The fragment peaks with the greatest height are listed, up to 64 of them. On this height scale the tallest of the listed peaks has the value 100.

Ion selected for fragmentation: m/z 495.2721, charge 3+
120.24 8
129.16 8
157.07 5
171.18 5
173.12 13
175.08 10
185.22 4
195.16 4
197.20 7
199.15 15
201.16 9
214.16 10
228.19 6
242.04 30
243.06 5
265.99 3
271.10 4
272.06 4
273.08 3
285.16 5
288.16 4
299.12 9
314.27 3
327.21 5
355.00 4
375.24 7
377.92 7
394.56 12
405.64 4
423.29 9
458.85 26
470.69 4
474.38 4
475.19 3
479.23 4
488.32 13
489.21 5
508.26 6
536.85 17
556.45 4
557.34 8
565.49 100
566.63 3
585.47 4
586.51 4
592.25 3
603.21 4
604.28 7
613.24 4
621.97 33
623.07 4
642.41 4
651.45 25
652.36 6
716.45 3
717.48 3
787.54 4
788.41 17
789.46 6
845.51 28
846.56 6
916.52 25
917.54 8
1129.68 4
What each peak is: 129.16 -> b2+; 175.08 -> y1+; 214.16 -> a3+; 375.24 -> y3+; 423.29 -> y7++; 458.85 -> y8++; 488.32 -> y4+; 489.21 -> y4+ iso1; 508.26 -> y9++; 536.85 -> y10++; 565.49 -> y11++; 621.97 -> y12++; 651.45 -> y5+; 652.36 -> y5+ iso1; 788.41 -> y6+; 789.46 -> y6+ iso1; 845.51 -> y7+; 846.56 -> y7+ iso1; 916.52 -> y8+; 917.54 -> y8+ iso1; 1129.68 -> y11+
Top hit: GAIIGGVAGHYLAER, probability 0.99
PTMs: none
Molecular formula: C66H106N20O19
Calculated monoisotopic mass: 1482.7943 Da
Bond coverage: 12 of 14
Stretches of unproven order: G1-A2, A13-E14

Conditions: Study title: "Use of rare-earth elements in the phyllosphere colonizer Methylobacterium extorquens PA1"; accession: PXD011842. Source organism: Methylorubrum extorquens PA1. Experimental condition: strain: PA1; material: bacterial cells; setting: in planta (Arabidopsis thaliana phyllosphere). The enzyme used for digestion was trypsin. Fragmentation by HCD; spectra measured on Orbitrap Fusion. Fragment m/z values are accurate only to about 0.5.